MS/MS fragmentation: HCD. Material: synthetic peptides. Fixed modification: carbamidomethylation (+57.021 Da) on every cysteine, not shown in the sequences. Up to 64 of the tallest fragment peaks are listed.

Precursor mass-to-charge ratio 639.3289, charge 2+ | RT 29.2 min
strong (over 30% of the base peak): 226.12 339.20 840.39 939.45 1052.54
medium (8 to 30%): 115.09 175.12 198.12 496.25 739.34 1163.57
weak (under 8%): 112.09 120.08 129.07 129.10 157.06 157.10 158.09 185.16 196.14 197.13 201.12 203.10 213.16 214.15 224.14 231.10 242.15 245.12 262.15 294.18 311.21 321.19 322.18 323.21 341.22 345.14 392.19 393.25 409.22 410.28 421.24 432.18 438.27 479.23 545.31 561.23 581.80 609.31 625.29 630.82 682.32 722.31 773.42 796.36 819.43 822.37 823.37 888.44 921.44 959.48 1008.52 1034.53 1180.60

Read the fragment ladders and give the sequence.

The precursor at m/z 639.3289 with charge 2+ has a neutral mass of 1276.643 Da.

Beginning at water plus a proton (19.018), read the y ions from the C-terminus:
y1 175.12: +156.10 = R
y2 262.15: +87.03 = S
y3 409.22: +147.07 = F
y4 496.25: +87.03 = S
y5 625.29: +129.04 = E
y6 682.32: +57.03 = G
y7 739.34: +57.02 = G
y8 840.39: +101.05 = T
y9 939.45: +99.06 = V
y10 1052.54: +113.09 = L/I
y11 1180.60: +128.06 = Q
The last y ion falls 97.05 short of MH+, which corresponds to P

b series, N-terminal end first, starting from the mass of a proton (1.007):
b2 226.12: +225.11 = a gap that fits P + Q (order open)
b3 339.20: +113.08 = L/I
b4 438.27: +99.07 = V

Match: PQLVTGGESFSR, calculated mass 1276.641 Da. The masses do not tell L from I, so that choice is not read from the ladders.

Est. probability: 99%
Peak labels: {"112.09": "immonium R-NH3", "120.08": "immonium F", "158.09": "y1-NH3+", "175.12": "y1+", "185.16": "LV-CO internal", "198.12": "a2+", "201.12": "VT internal", "213.16": "LV internal", "214.15": "QL-CO internal", "226.12": "b2+", "242.15": "QL internal", "245.12": "y2-NH3+", "262.15": "y2+", "311.21": "a3+", "321.19": "b3-H2O+", "322.18": "b3-NH3+", "339.20": "b3+", "341.22": "QLV internal", "345.14": "TGGE internal", "392.19": "y3-NH3+", "409.22": "y3+", "410.28": "a4+", "421.24": "b4-NH3+", "438.27": "b4+", "479.23": "y4-NH3+", "496.25": "y4+", "581.80": "y11-H2O++", "625.29": "y5+", "630.82": "precursor-NH3++", "682.32": "y6+", "722.31": "y7-NH3+", "739.34": "y7+", "822.37": "y8-H2O+", "823.37": "y8-NH3+", "840.39": "y8+", "921.44": "y9-H2O+", "939.45": "y9+", "1034.53": "y10-H2O+", "1052.54": "y10+", "1163.57": "y11-NH3+", "1180.60": "y11+"}